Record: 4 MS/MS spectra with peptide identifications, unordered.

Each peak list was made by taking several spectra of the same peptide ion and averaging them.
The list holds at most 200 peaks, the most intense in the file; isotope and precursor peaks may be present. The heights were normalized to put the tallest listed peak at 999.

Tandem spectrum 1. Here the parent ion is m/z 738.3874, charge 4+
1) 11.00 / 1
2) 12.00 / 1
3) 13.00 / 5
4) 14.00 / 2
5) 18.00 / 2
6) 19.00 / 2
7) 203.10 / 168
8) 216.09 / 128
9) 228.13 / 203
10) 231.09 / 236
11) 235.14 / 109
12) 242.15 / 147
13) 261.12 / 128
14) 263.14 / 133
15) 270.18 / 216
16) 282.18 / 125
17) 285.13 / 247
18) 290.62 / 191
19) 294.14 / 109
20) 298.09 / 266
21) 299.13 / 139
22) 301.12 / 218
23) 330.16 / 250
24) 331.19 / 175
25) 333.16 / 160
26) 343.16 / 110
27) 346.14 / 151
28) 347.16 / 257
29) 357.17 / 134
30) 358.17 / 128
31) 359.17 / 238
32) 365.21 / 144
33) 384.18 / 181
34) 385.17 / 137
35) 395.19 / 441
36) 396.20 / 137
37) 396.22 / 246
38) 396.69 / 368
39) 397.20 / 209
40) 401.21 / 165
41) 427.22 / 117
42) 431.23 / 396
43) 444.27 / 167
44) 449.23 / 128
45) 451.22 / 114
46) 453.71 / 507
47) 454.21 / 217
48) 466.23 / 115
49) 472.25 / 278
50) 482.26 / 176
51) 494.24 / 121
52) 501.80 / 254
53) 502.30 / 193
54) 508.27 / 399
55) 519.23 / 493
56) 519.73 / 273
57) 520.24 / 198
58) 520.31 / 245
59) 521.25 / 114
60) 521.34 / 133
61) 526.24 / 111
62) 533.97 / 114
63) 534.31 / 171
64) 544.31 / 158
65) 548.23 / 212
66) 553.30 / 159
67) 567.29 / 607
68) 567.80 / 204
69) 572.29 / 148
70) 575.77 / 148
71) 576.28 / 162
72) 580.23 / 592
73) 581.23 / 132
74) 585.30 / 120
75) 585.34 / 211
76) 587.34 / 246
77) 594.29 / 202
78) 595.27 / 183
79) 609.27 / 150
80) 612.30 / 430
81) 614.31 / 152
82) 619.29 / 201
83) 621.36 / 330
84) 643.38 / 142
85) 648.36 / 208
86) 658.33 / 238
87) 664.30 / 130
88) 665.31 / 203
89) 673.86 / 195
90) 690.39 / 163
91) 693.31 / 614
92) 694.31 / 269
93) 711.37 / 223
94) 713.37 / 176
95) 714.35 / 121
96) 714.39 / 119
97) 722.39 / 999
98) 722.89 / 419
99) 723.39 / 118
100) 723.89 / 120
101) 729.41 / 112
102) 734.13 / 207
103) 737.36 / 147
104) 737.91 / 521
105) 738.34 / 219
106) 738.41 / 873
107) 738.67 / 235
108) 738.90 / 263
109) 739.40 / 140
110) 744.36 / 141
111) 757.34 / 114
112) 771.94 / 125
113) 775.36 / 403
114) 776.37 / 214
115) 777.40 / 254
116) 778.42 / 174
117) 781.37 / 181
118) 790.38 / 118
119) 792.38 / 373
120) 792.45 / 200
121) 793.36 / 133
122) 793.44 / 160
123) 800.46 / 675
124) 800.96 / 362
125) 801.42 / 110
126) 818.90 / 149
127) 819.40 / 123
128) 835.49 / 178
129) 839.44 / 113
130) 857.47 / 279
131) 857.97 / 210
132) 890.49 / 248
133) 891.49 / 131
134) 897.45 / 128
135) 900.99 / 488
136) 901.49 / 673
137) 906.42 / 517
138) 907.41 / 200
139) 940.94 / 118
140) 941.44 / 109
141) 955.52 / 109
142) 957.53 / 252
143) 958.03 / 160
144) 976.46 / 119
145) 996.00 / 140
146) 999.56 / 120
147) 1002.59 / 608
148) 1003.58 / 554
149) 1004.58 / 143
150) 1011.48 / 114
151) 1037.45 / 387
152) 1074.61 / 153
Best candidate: HC(cam)PNALVNMISNPVNSTVPIAAEVFKK [90%]
Labelled peaks:
  521.34 y4
  792.45 y7
  1002.59 y9
  501.80 y9^2
  800.46 y15^2
  533.97 y15^3
  857.47 y16^2
  900.99 y17^2
  957.53 y18^2
  298.09 b2
  580.23 b5
  290.62 b5^2
  693.31 b6
  347.16 b6^2
  792.38 b7
  396.69 b7^2
  906.42 b8
  453.71 b8^2
  1037.45 b9
  519.23 b9^2
  575.77 b10^2
  619.29 b11^2
  775.36 b7-NH3
  665.31 a6
  734.13 precursor-NH3^4
  282.18 int. PIA
  299.13 int. SNP
  359.17 int. NMI
  396.22 int. PNAL
  482.26 int. PIAAE
  454.21 b8^2 iso1
  502.30 y9^2 iso1
  519.73 b9^2 iso1
  520.24 b9^2 iso2
  534.31 y15^3 iso1
  576.28 b10^2 iso1
  581.23 b5 iso1
  694.31 b6 iso1
  776.37 b7-NH3 iso1
  800.96 y15^2 iso1
  857.97 y16^2 iso1
  901.49 y17^2 iso1
  907.41 b8 iso1
  958.03 y18^2 iso1
  1003.58 y9 iso1
  1004.58 y9 iso2

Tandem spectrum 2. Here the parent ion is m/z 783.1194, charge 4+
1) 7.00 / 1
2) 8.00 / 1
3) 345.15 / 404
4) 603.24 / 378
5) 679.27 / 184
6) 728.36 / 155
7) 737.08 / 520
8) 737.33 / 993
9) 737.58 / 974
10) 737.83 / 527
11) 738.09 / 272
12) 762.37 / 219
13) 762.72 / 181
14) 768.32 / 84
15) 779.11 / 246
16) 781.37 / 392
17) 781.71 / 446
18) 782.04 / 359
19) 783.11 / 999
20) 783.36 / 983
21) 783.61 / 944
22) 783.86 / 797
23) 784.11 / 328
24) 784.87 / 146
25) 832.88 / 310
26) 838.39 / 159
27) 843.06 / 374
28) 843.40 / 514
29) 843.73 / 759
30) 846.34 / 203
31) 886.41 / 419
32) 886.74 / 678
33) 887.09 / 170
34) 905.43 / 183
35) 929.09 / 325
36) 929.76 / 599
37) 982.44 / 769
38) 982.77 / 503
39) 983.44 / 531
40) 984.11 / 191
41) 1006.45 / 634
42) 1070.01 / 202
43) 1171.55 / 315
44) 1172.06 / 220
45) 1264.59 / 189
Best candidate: LAC(cam)EEWGFFQVVNHGIAHELLDEMER [90%]
Labelled peaks:
  679.27 y5
  905.43 y7
  1171.55 y9
  843.06 y21^3
  929.09 y23^3
  982.44 y24^3
  737.08 y24^4
  345.15 b3
  603.24 b5
  846.34 b7
  783.11 precursor^4
  737.33 y24^4 iso1
  737.58 y24^4 iso2
  737.83 y24^4 iso3
  783.36 precursor^4 iso1
  783.61 precursor^4 iso2
  783.86 precursor^4 iso3
  843.40 y21^3 iso1
  843.73 y21^3 iso2
  982.77 y24^3 iso1

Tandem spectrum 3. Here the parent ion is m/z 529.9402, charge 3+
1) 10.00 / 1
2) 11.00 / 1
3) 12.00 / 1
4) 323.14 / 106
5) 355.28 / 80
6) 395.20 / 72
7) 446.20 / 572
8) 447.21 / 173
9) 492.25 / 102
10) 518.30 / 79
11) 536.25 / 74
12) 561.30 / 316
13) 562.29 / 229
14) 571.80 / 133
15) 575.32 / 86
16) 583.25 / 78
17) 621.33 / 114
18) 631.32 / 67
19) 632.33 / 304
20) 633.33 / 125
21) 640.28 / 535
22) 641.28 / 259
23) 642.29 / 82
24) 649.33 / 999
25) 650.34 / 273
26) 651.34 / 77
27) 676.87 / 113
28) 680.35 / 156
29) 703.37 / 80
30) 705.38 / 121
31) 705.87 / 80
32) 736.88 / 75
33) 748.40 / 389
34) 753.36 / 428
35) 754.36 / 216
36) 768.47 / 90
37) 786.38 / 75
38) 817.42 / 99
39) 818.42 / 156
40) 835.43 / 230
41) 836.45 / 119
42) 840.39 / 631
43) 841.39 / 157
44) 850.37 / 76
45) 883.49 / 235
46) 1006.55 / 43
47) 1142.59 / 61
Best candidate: INVHGGAVSLGHPLGC(cam) [99%]
Labelled peaks:
  446.20 y4
  583.25 y5
  640.28 y6
  753.36 y7
  840.39 y8
  649.33 b7
  748.40 b8
  835.43 b9
  1142.59 b12
  571.80 b12^2
  676.87 b14^2
  705.38 b15^2
  817.42 b9-H2O
  323.14 int. HGGA
  395.20 int. SLGH
  641.28 y6 iso1
  642.29 y6 iso2
  650.34 b7 iso1
  651.34 b7 iso2
  705.87 b15^2 iso1
  754.36 y7 iso1
  841.39 y8 iso1

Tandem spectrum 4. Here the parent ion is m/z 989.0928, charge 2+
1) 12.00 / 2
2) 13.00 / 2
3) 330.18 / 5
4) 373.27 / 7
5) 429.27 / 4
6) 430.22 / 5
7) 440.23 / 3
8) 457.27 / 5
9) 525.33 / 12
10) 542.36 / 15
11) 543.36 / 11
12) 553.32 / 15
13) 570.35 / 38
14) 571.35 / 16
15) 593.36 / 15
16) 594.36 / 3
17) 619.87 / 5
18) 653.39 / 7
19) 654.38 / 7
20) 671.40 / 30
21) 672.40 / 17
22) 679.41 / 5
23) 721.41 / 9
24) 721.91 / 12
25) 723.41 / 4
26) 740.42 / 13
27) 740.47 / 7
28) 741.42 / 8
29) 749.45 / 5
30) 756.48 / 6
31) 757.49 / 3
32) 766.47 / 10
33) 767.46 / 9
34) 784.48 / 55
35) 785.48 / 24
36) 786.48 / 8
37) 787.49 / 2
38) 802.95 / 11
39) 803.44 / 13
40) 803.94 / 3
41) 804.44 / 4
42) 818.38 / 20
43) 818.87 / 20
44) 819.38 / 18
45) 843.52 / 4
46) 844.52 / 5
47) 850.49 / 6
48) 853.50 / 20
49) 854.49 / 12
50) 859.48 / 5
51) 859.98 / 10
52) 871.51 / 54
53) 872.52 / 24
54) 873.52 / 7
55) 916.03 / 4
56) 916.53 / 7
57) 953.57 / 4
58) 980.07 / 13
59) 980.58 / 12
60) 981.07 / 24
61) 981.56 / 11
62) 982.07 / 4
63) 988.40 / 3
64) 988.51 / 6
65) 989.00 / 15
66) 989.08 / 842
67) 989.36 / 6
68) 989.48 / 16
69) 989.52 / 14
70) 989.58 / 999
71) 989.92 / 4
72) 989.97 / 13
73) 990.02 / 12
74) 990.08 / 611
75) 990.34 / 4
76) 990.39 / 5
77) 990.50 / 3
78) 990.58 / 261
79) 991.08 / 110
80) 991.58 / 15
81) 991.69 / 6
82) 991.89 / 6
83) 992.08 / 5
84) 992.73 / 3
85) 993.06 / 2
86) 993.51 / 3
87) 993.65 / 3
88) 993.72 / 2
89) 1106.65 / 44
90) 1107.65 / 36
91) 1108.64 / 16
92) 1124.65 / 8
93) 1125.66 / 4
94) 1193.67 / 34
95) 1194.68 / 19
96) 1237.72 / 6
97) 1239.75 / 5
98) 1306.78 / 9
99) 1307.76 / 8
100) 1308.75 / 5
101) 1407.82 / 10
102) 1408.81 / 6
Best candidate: KITNLTLSPGVIFGYLLK [99%]
Labelled peaks:
  373.27 y3
  593.36 y5
  740.42 y6
  853.50 y7
  1106.65 y10
  1193.67 y11
  1306.78 y12
  1407.82 y13
  457.27 b4
  570.35 b5
  671.40 b6
  784.48 b7
  871.51 b8
  1124.65 b11
  1237.72 b12
  721.41 b14^2
  802.95 b15^2
  859.48 b16^2
  916.03 b17^2
  723.41 y6-NH3
  859.98 y16-NH3^2
  916.53 y17-NH3^2
  440.23 b4-NH3
  553.32 b5-NH3
  653.39 b6-H2O
  654.38 b6-NH3
  766.47 b7-H2O
  767.46 b7-NH3
  850.49 b16-H2O^2
  429.27 a4
  542.36 a5
  756.48 a7
  843.52 a8
  980.07 precursor-H2O^2
  989.08 precursor^2
  430.22 int. TNLT
  571.35 b5 iso1
  594.36 y5 iso1
  672.40 b6 iso1
  721.91 b14^2 iso1
  741.42 y6 iso1
  757.49 a7 iso1
  785.48 b7 iso1
  786.48 b7 iso2
  787.49 b7 iso3
  803.44 b15^2 iso1
  803.94 b15^2 iso2
  804.44 b15^2 iso3
  854.49 y7 iso1
  872.52 b8 iso1
  873.52 b8 iso2
  980.58 precursor-H2O^2 iso1
  981.07 precursor-H2O^2 iso2
  981.56 precursor-H2O^2 iso3
  1107.65 y10 iso1
  1108.64 y10 iso2
  1125.66 b11 iso1
  1194.68 y11 iso1
  1408.81 y13 iso1

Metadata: This sample is of Zea mays origin. Spectra were acquired by CID fragmentation.